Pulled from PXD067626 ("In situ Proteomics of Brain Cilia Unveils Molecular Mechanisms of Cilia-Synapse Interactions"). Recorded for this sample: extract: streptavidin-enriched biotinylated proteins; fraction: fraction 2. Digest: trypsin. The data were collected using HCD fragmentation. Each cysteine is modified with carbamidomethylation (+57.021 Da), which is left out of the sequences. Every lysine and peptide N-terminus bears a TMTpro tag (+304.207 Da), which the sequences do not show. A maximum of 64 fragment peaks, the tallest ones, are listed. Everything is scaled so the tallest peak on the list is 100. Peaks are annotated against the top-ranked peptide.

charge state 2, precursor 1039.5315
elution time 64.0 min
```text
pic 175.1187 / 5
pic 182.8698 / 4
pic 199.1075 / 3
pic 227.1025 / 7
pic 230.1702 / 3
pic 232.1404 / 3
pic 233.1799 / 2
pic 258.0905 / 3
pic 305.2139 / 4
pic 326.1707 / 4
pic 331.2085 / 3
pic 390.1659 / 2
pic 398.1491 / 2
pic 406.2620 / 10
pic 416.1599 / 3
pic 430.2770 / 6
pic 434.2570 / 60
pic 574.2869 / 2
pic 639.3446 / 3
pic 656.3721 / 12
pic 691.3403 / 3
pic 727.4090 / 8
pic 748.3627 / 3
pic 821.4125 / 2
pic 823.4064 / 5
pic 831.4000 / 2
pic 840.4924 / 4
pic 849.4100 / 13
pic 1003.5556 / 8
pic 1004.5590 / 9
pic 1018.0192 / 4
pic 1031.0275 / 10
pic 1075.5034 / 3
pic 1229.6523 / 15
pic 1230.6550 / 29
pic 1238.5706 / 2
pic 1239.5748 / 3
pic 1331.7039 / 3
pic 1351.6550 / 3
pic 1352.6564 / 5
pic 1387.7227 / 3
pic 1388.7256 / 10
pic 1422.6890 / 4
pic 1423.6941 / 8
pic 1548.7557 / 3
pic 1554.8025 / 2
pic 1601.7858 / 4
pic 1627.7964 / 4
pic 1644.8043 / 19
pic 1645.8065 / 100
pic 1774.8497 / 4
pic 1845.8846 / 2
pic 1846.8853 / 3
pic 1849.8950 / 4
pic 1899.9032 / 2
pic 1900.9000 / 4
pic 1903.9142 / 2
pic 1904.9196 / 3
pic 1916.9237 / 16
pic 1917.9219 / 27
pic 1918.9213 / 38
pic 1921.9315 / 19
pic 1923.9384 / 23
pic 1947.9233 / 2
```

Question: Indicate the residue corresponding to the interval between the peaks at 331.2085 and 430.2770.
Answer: A difference of 99.0685 is observed; it matches valine (V), residue mass 99.0684.

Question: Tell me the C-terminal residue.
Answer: R = arginine.

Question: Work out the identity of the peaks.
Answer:
175.1187  y1
232.1404  y2
331.2085  y3
430.2770  y4
656.3721  y6
727.4090  y7
840.4924  y8
1003.5556  y9
1229.6523  y11
1387.7227  y13
1644.8043  y15
434.2570  b1
691.3403  b3
748.3627  b4
849.4100  b5
1075.5034  b7
1238.5706  b8
1351.6550  b9
1422.6890  b10
639.3446  y6-NH3
831.4000  b5-H2O
406.2620  a1
821.4125  a5
326.1707  int(PEV)
390.1659  int(PEY)
416.1599  int(PCGT)
574.2869  int(PEYLA)
305.2139  whole tag
1004.5590  y9 isotope
1239.5748  b8 isotope

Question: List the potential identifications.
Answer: EPCGTPEYLAPEVVGR
P(correct): 0.99

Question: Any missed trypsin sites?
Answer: No missed sites.